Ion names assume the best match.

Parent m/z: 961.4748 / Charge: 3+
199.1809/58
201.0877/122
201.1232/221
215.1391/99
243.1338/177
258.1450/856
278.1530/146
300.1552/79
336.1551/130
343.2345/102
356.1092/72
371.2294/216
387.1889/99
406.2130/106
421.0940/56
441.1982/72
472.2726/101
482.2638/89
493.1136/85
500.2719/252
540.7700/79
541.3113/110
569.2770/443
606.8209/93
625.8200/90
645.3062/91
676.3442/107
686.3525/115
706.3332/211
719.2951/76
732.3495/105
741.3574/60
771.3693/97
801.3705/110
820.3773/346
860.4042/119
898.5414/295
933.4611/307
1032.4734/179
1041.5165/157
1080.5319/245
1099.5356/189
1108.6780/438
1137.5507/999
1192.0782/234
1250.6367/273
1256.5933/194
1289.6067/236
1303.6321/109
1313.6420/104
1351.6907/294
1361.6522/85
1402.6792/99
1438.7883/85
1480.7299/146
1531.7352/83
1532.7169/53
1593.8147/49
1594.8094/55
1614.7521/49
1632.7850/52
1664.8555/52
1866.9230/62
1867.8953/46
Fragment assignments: 215.1391 = TL internal; 243.1338 = LE internal; 258.1450 = b3; 278.1530 = y2; 300.1552 = DAL internal; 343.2345 = a4; 371.2294 = b4; 387.1889 = SDAL internal; 406.2130 = y3; 482.2638 = b5-H2O; 500.2719 = b5; 540.7700 = y8++; 569.2770 = y4; 625.8200 = y10++; 645.3062 = b12++; 676.3442 = y11++; 686.3525 = b6; 706.3332 = y5; 732.3495 = y12-NH3++; 801.3705 = b7; 820.3773 = y6; 933.4611 = y7; 1041.5165 = y18++; 1080.5319 = y8; 1137.5507 = y9; 1192.0782 = y20++; 1250.6367 = y10; 1256.5933 = y21++; 1289.6067 = b12; 1351.6907 = y11; 1402.6792 = b13; 1480.7299 = y12; 1531.7352 = b14; 1593.8147 = y13; 1594.8094 = y13 M+1; 1614.7521 = b15-H2O; 1632.7850 = b15; 1664.8555 = y14; 1866.9230 = y16
Best match: SGLLEWDSKSDALETLGFLNHYQMK
How sure: secure
Error: +2.4 ppm | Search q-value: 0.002 | Protein match: Heterogeneous nuclear ribonucleoprotein L (Hnrnpl, Q8R081) | Protein positions: 541-565 | Protein's organism: Mus musculus | Neutral mass: 2881.403 Da | Peptide ends: one end was not made by the enzyme | Stretches of unproven order: S1-L3, S8-K9, S10-D11, M24-K25

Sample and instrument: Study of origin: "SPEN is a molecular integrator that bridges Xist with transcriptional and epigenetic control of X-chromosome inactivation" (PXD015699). The sample material stems from Mus musculus. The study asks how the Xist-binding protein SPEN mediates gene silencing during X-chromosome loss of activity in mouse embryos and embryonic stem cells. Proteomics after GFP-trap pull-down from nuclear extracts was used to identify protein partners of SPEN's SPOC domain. Recorded for this sample: material: nuclear extract; extract: GFP-trap immunoprecipitate. Protein cleavage by trypsin. Mass spectrometer Q Exactive HF-X, fragmentation HCD.